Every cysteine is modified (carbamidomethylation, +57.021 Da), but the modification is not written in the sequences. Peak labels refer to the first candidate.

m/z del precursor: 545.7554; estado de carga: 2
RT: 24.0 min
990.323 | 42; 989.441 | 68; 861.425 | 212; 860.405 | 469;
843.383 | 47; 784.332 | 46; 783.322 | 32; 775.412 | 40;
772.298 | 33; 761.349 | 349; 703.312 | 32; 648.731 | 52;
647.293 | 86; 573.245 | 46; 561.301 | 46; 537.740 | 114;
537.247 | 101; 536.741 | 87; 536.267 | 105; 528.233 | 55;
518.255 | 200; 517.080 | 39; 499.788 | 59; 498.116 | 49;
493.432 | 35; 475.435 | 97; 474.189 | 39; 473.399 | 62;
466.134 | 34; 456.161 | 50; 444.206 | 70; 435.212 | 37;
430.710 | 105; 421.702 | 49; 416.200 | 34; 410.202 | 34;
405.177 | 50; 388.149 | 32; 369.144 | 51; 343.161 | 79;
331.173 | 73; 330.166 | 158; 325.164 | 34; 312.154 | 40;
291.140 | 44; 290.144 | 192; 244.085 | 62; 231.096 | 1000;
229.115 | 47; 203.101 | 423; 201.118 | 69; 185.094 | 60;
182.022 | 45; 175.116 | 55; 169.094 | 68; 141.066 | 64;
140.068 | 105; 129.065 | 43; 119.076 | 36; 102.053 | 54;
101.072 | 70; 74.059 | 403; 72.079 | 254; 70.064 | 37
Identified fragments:
m/z 175.116: y1 +R
m/z 290.144: y2 +D
m/z 405.177: y3 +D
m/z 518.255: y4 +L
m/z 647.293: y5 +E
m/z 761.349: y6 +N
m/z 860.405: y7 +V
m/z 430.710: y7++
m/z 989.441: y8 +E
m/z 231.096: b2 +TE
m/z 330.166: b3 +V
m/z 444.206: b4 +N
m/z 573.245: b5 +E
m/z 388.149: y3-NH3
m/z 843.383: y7-NH3
m/z 421.702: y7-H2O++
m/z 312.154: b3-H2O
m/z 784.332: b7-NH3
m/z 74.059: a1
m/z 203.101: a2
m/z 536.741: precursor-H2O++
m/z 537.247: precursor-NH3++
m/z 343.161: int(EVN)
m/z 72.079: Imm-V
m/z 102.053: Imm-E
Top hit: TEVNELDDR
Match probability: 99%
Other possibilities: -
Modified residues: none | Calculated monoisotopic mass: 1089.4938 Da | Backbone bonds with an ion: 8 of 8 | Residues the ladder does not order: none

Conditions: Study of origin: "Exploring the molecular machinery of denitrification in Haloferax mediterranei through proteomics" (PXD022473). Taxon: Haloferax mediterranei ATCC 33500. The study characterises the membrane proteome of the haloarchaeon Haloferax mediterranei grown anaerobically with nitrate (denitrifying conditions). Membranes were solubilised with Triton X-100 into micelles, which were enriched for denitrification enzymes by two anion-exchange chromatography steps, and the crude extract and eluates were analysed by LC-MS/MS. Sample conditions: strain: R-4 (ATCC 33500); material: membrane fraction (detergent micelles); genotype: wild type; treatment: anaerobic with 50 mM nitrate (denitrifying); time: 6 days anaerobic incubation; medium: 20% salt water with 0.5% yeast extract; extract: Triton X-100 solubilised membrane proteins; method: reversed-phase peptide LC, positive ESI QTOF, Auto MS/MS. Digested with trypsin. Fragment ions were generated by CID.